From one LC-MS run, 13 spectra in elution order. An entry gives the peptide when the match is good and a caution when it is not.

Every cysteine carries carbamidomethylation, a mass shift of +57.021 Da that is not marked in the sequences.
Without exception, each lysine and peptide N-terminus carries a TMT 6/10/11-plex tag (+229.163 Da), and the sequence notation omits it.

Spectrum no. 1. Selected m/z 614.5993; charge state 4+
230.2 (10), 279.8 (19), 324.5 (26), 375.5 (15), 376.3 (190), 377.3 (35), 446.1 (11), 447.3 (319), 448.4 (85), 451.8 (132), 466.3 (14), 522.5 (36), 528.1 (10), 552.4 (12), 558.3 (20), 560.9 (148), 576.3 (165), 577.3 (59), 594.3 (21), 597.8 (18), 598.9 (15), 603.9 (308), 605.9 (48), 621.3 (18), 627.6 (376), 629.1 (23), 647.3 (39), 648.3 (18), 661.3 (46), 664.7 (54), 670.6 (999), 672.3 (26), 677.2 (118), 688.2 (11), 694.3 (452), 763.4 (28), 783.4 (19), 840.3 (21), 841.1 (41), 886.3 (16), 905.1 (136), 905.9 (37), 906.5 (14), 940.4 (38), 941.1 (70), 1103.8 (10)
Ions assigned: y4^2+ (324.5); y1 (376.3); y1 M+1 (377.3); y2 (447.3); y2 M+1 (448.4); b8^3+ (451.8); b10^3+ (522.5); y3-18 (558.3); b11^3+ (560.9); y3 (576.3); y3 M+1 (577.3); b12^3+ (603.9); b13^3+ (627.6); y4 (647.3); y4 M+1 (648.3); b14^3+ (670.6); b8^2+ (677.2); b15^3+ (694.3); b12^2+ (905.1); b13^2+ (940.4)
Peptide candidates: {"NKRPIVADPDDEAEAK": 0.90}
Calculated mass: 2454.3687 Da; Mass error: -0.2 ppm; Cleavages seen: 7 of 15

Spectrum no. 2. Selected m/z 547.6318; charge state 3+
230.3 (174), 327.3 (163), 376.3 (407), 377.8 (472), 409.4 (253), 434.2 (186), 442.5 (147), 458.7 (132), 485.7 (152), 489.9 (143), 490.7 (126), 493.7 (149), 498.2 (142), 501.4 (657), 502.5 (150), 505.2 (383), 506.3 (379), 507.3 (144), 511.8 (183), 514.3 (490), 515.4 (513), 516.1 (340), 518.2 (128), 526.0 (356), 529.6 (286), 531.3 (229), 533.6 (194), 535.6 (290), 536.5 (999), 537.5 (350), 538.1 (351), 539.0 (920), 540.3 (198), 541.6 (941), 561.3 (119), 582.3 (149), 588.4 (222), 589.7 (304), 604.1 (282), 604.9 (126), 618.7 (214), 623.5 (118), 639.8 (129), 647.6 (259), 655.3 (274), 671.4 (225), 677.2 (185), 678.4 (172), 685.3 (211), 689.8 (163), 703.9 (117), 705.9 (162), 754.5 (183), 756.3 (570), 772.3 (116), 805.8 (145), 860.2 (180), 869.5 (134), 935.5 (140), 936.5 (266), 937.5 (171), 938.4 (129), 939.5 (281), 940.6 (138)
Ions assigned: -
Peptide candidates: no peptide assigned

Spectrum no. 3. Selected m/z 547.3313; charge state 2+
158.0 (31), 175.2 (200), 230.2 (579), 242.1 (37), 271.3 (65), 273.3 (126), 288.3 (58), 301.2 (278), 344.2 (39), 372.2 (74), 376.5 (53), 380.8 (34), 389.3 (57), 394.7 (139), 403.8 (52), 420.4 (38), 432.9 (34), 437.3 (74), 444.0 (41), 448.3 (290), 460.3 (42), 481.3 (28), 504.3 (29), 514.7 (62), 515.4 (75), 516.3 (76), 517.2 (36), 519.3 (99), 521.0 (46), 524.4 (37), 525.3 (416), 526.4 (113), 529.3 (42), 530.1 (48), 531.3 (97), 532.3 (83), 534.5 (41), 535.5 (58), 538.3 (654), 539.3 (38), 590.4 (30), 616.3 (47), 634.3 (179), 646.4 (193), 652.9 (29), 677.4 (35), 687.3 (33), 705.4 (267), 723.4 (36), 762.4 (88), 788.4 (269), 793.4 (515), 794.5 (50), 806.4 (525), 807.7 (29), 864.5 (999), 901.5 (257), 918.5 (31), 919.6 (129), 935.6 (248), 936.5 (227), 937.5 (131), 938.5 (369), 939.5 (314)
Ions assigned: y1-17 (158.0); y1 (175.2); y2-17 (271.3); a1 (273.3); y2 (288.3); b1 (301.2); y3-17 (372.2); y3 (389.3); a2 (420.4); b2 (448.3); y4 (460.3); a3 (519.3); prec-18^2+ (538.3); b4-18 (616.3); b4 (634.3); y6 (646.4); a5 (677.4); b5 (705.4); b6-18 (788.4); y7 (793.4); y7 M+1 (794.5); b6 (806.4); b7-18 (901.5); b7 (919.6)
Peptide candidates: {"AFVSATIR": 0.90}
Calculated mass: 1092.6494 Da; Mass error: -1.3 ppm; Cleavages seen: 6 of 7

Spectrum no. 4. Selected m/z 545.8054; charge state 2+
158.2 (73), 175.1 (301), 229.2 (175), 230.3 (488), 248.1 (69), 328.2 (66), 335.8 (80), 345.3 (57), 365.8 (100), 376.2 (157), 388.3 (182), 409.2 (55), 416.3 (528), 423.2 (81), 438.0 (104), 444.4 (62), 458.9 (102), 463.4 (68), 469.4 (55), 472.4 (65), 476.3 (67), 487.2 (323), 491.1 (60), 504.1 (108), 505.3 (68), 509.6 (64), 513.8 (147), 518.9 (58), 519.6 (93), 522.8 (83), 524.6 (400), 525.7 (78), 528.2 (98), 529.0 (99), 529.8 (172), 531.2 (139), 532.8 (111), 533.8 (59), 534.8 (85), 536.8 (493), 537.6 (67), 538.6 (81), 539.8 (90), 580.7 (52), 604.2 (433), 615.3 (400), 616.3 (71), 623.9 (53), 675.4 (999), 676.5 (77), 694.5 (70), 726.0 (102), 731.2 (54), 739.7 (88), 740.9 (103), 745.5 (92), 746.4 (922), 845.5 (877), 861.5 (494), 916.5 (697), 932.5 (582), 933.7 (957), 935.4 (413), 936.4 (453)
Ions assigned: y1-17 (158.2); y1 (175.1); y2-17 (229.2); y3-17 (328.2); y3 (345.3); a1 (388.3); b1 (416.3); b2-18 (469.4); y4 (476.3); b2 (487.2); prec-18^2+ (536.8); y6 (604.2); b4 (615.3); b4 M+1 (616.3); y7 (675.4); y7 M+1 (676.5); b5 (746.4); b6 (845.5); b7 (916.5)
Peptide candidates: {"WAGAMVAR": 0.85}
Calculated mass: 1089.5956 Da; Mass error: +0.6 ppm; Cleavages seen: 6 of 7

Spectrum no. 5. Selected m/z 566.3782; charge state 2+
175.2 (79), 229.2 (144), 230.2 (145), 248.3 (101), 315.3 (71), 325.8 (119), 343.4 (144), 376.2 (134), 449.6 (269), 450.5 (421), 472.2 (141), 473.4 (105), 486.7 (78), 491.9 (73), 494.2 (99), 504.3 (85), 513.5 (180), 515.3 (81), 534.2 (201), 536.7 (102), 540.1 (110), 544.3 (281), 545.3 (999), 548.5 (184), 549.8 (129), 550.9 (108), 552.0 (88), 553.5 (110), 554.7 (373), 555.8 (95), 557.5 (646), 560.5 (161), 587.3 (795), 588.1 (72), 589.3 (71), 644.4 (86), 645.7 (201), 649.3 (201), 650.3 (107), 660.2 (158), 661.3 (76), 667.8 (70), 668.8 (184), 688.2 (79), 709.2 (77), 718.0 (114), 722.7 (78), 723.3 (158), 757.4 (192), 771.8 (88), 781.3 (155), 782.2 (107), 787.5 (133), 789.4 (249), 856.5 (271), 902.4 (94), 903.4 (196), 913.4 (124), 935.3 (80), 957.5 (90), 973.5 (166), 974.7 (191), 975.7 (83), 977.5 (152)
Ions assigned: -
Peptide candidates: no peptide assigned

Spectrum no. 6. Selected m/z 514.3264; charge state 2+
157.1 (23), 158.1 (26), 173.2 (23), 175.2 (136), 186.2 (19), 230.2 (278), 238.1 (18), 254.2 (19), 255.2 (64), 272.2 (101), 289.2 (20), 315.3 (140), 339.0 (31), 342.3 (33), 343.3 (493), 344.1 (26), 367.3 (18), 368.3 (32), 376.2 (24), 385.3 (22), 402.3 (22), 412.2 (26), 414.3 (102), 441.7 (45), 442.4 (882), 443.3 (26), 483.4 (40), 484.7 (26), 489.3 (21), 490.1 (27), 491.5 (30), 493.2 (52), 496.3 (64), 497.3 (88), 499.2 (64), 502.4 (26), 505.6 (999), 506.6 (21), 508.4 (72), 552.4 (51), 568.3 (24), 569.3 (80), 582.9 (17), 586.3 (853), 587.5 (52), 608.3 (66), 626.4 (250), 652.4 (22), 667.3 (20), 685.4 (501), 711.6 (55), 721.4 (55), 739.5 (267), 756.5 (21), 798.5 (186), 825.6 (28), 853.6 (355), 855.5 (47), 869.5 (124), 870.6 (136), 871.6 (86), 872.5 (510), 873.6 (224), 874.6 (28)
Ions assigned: y1-18 (157.1); y1-17 (158.1); y1 (175.2); y2-17 (272.2); y2 (289.2); a1 (315.3); b1 (343.3); y3-17 (385.3); y3 (402.3); a2 (414.3); b2 (442.4); b2 M+1 (443.3); y4 (489.3); prec-18^2+ (505.6); y5-18 (568.3); y5-17 (569.3); y5 (586.3); b4 (626.4); y6 (685.4); a5 (711.6); b5 (739.5); a6 (825.6); b6 (853.6)
Peptide candidates: {"LVPSLNR": 0.95}
Calculated mass: 1026.6389 Da; Mass error: -0.6 ppm; Cleavages seen: 6 of 6

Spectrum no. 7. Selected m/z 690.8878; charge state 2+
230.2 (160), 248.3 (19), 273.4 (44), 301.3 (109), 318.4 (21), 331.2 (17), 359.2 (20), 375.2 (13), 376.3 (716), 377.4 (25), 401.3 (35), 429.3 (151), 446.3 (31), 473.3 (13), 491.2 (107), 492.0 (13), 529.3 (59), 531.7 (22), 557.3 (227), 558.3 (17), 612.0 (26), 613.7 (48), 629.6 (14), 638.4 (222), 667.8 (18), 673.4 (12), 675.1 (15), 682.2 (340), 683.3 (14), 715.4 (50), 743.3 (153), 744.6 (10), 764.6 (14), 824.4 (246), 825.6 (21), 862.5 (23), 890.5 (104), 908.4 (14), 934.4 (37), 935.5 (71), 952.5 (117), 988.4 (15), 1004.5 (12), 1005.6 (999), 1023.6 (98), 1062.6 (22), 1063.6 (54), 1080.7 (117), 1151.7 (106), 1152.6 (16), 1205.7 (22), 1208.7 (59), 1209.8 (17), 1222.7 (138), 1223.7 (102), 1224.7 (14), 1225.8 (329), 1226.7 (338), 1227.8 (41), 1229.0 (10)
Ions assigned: a1 (273.4); b1 (301.3); y1-17 (359.2); y1 (376.3); y1 M+1 (377.4); a2 (401.3); b2 (429.3); y2 (491.2); a3 (529.3); b3 (557.3); b3 M+1 (558.3); y3 (638.4); prec-18^2+ (682.2); a4 (715.4); b4 (743.3); y4 (824.4); a5 (862.5); b5 (890.5); y5-18 (934.4); y5-17 (935.5); y5 (952.5); b6 (1005.6); y6-18 (1062.6); y6-17 (1063.6); y6 (1080.7)
Peptide candidates: {"AQQWFDK": 0.95}
Calculated mass: 1379.7603 Da; Mass error: +0.5 ppm; Cleavages seen: 6 of 6

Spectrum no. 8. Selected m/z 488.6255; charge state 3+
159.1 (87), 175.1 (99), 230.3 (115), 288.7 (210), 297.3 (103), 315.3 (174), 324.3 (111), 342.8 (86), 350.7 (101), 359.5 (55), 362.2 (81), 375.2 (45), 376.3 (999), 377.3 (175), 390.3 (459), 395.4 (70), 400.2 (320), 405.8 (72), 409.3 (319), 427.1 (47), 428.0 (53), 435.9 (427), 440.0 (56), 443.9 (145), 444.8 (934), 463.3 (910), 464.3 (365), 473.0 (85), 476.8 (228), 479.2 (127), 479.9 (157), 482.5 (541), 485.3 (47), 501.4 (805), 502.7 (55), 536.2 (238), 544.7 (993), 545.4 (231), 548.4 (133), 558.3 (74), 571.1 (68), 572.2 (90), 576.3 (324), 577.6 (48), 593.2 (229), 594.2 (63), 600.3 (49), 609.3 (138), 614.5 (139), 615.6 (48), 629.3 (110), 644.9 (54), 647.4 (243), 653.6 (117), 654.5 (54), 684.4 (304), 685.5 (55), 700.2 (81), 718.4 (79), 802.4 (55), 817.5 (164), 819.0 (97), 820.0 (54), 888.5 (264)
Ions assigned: immonium W (159.1); y3^2+ (288.7); y4-18^2+ (315.3); y4^2+ (324.3); b4-18^2+ (350.7); y1 (376.3); y1 M+1 (377.3); b5-18^2+ (400.2); b5^2+ (409.3); b6-18^2+ (435.9); b6^2+ (444.8); y2 (463.3); y2 M+1 (464.3); b2-18 (485.3); b7^2+ (501.4); b8^2+ (544.7); y3-18 (558.3); y3 (576.3); y4 (647.4); b4 (718.4); b5 (817.5); b6 (888.5)
Peptide candidates: {"WSQSVALSK": 0.90}
Calculated mass: 1462.8550 Da; Mass error: -0.2 ppm; Cleavages seen: 5 of 8

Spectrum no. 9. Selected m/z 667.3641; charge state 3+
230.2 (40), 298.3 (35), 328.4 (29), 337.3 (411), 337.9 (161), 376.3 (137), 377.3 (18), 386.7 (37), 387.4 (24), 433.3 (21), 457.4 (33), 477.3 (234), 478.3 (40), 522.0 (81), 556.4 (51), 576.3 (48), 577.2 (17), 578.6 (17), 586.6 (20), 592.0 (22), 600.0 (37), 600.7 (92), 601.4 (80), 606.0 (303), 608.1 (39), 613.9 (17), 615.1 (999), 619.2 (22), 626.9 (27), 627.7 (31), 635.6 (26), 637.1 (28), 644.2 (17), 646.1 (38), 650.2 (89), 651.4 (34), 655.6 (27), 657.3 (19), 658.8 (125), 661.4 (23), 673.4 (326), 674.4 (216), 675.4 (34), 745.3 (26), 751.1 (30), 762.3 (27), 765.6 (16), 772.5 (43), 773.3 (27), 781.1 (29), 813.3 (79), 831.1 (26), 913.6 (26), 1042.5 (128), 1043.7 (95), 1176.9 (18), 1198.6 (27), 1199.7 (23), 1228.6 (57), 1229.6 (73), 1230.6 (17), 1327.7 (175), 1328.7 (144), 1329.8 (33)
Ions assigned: -
Peptide candidates: no reliable match

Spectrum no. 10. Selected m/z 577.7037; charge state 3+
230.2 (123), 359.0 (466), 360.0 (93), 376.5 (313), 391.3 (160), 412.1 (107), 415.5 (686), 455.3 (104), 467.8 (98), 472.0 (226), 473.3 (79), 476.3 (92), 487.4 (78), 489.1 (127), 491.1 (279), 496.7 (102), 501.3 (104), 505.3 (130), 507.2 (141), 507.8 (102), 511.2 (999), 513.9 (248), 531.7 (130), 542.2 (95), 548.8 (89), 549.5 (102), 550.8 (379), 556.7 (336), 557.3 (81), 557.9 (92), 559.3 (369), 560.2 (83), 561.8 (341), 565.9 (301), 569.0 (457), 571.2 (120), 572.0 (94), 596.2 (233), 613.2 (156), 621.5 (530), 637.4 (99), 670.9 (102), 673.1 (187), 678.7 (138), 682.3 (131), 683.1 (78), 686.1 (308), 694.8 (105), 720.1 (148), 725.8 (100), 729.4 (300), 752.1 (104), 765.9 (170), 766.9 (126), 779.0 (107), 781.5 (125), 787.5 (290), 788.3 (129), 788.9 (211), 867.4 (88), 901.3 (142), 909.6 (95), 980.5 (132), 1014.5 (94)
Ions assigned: -
Peptide candidates: unidentified

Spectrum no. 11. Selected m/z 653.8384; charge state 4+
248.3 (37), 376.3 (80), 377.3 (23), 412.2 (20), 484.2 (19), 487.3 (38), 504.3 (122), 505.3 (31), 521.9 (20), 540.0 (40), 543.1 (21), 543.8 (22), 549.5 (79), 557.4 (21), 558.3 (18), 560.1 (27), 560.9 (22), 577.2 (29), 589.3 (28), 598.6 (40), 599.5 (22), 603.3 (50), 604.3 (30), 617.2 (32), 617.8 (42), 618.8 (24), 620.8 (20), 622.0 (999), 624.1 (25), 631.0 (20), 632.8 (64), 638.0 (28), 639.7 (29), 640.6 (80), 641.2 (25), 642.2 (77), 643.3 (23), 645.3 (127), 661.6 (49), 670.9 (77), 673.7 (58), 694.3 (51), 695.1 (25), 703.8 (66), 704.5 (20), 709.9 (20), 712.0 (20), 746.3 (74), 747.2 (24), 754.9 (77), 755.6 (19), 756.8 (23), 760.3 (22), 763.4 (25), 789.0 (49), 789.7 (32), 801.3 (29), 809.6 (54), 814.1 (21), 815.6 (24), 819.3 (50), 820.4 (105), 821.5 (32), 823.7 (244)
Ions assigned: -
Peptide candidates: unknown

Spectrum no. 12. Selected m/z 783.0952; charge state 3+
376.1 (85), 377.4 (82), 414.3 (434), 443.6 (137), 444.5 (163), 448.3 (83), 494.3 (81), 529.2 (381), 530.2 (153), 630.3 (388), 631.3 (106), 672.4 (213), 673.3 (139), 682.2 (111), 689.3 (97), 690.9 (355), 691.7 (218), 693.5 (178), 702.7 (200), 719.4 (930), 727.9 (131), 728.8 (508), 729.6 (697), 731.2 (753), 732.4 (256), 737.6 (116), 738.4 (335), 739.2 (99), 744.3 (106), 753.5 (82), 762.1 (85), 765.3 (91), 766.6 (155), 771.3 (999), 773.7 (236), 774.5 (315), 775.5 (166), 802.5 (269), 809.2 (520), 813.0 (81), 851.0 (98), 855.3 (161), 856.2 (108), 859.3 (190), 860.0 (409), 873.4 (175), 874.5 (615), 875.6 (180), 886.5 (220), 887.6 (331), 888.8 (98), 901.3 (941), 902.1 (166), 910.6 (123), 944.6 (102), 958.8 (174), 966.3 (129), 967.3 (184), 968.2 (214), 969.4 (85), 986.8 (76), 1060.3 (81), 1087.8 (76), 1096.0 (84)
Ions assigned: y4 or a2 (414.3); y5 (529.2); y5 M+1 (530.2); y6 (630.3); y6 M+1 (631.3); b11^2+ (702.7); y7 (731.2); y7 M+1 (732.4); b12^2+ (738.4); b13^2+ (773.7); y8 (802.5); b14^2+ (809.2); b15^2+ (860.0); y9 (873.4); b6 (874.5); b6 M+1 (875.6); y10 or y19-18^2+ (944.6)
Peptide candidates: {"LVAYVVPTTETAAATTDPAAR": 0.99}
Calculated mass: 2346.2634 Da; Mass error: +0.2 ppm; Cleavages seen: 7 of 20

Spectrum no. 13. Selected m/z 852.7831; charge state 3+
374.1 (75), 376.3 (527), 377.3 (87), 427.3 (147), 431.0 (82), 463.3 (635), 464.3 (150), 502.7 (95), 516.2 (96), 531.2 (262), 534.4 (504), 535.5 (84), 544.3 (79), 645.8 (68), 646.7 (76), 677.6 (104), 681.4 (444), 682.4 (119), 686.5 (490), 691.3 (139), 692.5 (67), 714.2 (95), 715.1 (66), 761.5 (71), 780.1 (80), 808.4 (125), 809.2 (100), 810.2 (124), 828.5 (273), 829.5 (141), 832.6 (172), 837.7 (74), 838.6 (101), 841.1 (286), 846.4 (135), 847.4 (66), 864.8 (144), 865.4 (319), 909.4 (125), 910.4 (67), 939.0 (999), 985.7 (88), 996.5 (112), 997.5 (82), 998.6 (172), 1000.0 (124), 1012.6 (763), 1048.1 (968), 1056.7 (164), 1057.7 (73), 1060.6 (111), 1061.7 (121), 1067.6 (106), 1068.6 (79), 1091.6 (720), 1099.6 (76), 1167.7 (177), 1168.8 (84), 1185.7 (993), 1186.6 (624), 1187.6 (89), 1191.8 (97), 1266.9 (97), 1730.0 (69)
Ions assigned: y1 (376.3); y1 M+1 (377.3); y2 (463.3); y2 M+1 (464.3); y3 (534.4); y3 M+1 (535.5); y10-18^2+ (677.6); y4 (681.4); y4 M+1 (682.4); y10^2+ (686.5); b12^2+ (780.1); b13^2+ (808.4); y5 (828.5); y5 M+1 (829.5); b6 (846.4); b6 M+1 (847.4); b14^2+ (865.4); y7 (998.6); b8 (1056.7); b8 M+1 (1057.7); b9-18 (1167.7); b9-18 M+1 (1168.8); b9 (1185.7); b9 M+1 (1186.6)
Peptide candidates: {"IDGTDDPIEPEFGLFFASK": 0.98}
Calculated mass: 2555.3201 Da; Mass error: +2.9 ppm; Cleavages seen: 10 of 18

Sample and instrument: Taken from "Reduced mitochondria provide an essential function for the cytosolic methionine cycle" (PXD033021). Derived from Paratrimastix pyriformis. Conditions of this sample: material: cells; tmt channels: differential centrifugation subcellular fractions (LOPIT). Proteolysis was carried out with trypsin. The spectra come from Orbitrap Fusion, and fragmentation was by CID. Fragment masses are of low resolution, good to about 0.5 m/z.